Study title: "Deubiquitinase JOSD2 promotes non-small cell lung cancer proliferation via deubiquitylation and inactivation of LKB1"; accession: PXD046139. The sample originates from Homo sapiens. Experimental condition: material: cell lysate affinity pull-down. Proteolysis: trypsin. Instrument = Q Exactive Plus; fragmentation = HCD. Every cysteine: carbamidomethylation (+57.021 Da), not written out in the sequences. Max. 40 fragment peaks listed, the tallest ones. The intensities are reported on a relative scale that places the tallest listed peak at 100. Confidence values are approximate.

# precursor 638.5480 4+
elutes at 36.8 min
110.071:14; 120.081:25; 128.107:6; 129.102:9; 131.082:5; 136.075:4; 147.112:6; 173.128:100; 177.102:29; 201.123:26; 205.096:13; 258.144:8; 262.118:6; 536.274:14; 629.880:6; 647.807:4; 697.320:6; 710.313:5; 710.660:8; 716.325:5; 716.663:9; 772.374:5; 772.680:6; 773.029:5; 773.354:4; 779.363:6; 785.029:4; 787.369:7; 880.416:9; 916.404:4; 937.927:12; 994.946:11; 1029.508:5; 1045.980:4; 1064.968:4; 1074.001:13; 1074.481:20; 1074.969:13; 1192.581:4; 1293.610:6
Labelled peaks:
* 147.112 = y1
* 536.274 = y4
* 787.369 = y6
* 916.404 = y7
* 1029.508 = y8
* 1192.581 = y9
* 1293.610 = y10
* 772.374 = y12^2
* 880.416 = y14^2
* 937.927 = y15^2
* 994.946 = y16^2
* 697.320 = y17^3
* 1074.001 = y18^2
* 716.325 = y18^3
* 201.123 = b2
* 258.144 = b3
* 129.102 = y1-18
* 1064.968 = y18-18^2
* 173.128 = a2
* 177.102 = internal-GF-28
* 205.096 = internal-GF
* 262.118 = internal-GFG
* 110.071 = immonium H
* 120.081 = immonium F
* 136.075 = immonium Y
* 716.663 = y18^3 M+1
Top hit: TVGFGTNN[Deamidated]SEHITYLEHNPYEK
Confidence: probable, 90%
Close rivals: TVGFGTN[Deamidated]NSEHITYLEHNPYEK (outside chance, 5%)
Mass error: -1.3 ppm; Matched intensity: 79%; Backbone bonds with an ion: 15 of 21; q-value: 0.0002; Source protein: Cell division cycle 5-like protein (CDC5L, Q99459); Residues: 602-623; Protein's organism: Homo sapiens; Measured neutral mass: 2550.163 Da; Residues whose order the peaks leave open: T1-V2, S9-E10, H11-I12, H17-N18, P19-E21